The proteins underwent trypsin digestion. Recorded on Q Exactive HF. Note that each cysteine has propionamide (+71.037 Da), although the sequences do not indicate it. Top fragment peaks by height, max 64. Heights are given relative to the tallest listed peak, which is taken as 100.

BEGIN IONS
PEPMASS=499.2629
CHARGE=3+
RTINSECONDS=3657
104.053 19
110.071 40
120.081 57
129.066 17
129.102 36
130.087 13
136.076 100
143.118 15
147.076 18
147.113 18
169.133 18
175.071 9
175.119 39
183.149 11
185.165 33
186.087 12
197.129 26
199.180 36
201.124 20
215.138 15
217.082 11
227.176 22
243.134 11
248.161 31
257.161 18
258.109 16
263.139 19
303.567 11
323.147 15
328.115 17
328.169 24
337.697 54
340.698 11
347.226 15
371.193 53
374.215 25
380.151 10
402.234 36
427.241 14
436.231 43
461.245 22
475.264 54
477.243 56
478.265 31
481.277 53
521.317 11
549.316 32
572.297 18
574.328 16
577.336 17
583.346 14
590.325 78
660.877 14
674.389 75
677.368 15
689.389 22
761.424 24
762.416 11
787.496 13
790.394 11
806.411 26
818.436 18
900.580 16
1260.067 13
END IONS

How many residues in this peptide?
A total of 13 residues.

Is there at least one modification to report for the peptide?
No.

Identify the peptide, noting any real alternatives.
1) LLEDTYSPVMVTK | secure

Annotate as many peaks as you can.
104.05 immonium M, 129.10 y1-18, 130.09 y1-17, 136.08 immonium Y, 147.11 y1, 199.18 a2, 227.18 b2, 248.16 y2, 328.17 internal-PVM, 337.70 y6^2, 347.23 y3, 461.25 y4-17, 478.27 y4, 572.30 b5, 577.34 y5, 674.39 y6, 761.42 y7

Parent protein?
Xaa-Pro aminopeptidase 2 (XPNPEP2, E1B735), residues 341 to 353.

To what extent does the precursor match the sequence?
The calculated value is m/z 499.2619, and the resulting error is +1.9 ppm.